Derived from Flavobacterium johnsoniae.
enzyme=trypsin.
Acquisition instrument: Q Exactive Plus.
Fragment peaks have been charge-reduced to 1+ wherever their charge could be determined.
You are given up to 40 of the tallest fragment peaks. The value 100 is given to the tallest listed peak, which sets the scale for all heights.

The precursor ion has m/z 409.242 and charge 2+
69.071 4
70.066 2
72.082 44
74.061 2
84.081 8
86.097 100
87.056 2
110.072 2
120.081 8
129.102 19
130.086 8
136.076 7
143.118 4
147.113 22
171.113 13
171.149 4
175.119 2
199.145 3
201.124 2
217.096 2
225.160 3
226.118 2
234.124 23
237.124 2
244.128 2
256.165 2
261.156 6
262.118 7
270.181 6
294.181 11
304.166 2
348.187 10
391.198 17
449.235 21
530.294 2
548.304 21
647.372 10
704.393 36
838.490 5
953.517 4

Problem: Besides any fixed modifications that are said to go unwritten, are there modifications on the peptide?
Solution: No, none to report.

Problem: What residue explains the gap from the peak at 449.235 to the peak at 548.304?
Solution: They sit 99.069 apart, and that matches valine (V) (residue mass 99.068).

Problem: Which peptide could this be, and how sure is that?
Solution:
1) IGVVTSNK	99%

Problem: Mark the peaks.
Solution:
* 86.097 = L/I immonium
* 72.082 = V immonium
* 704.393 = y7
* 147.113 = y1
* 449.235 = y4
* 548.304 = y5
* 129.102 = y1-H2O
* 171.113 = b2
* 647.372 = y6
* 348.187 = y3
* 84.081 = K-NH3 immonium
* 130.086 = y1-NH3
* 270.181 = b3
* 261.156 = y2
* 171.149 = int. VV-CO
* 143.118 = a2
* 199.145 = int. VV
* 87.056 = N immonium
* 244.128 = y2-NH3
* 256.165 = int. GVV
* 74.061 = T immonium
* 530.294 = y5-H2O
* 201.124 = int. VT

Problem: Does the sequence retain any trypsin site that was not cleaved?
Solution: None.

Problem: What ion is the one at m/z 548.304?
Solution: m/z 548.304 is y5: the last 5 residues (VTSNK), charge 1+.

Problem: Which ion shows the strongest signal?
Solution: The ion at m/z 86.097 is L/I immonium, corresponding to the immonium ion of leucine or isoleucine.